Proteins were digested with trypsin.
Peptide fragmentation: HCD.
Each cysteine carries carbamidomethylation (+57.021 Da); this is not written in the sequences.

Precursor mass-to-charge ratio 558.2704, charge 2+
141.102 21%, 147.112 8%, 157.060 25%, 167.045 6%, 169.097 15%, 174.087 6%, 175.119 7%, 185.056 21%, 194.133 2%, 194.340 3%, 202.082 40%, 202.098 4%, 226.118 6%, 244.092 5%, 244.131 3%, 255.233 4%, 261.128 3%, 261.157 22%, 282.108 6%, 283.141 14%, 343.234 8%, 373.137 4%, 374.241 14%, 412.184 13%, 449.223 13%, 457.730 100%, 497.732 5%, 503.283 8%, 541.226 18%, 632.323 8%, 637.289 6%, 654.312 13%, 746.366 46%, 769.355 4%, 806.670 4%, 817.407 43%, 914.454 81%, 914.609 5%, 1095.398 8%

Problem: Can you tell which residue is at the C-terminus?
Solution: The residue is lysine (K).

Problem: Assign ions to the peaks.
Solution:
147.112: y1
261.157: y2
374.241: y3
503.283: y4
632.323: y5
746.366: y6
817.407: y7
914.454: y8
457.730: y8^2
202.082: b2
244.131: y2-NH3
449.223: y8-NH3^2
185.056: b2-NH3
282.108: b3-NH3
174.087: a2
141.102: internal-PA-CO
169.097: internal-PA
244.092: internal-NE
283.141: internal-NPA
373.137: internal-NEE
412.184: internal-PANE
541.226: internal-PANEE
654.312: internal-PANEEL

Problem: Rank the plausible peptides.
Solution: SNPANEELNK, probability 0.99

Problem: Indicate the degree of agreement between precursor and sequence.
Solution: The calculated m/z is 558.2700, so the error is +0.7 ppm.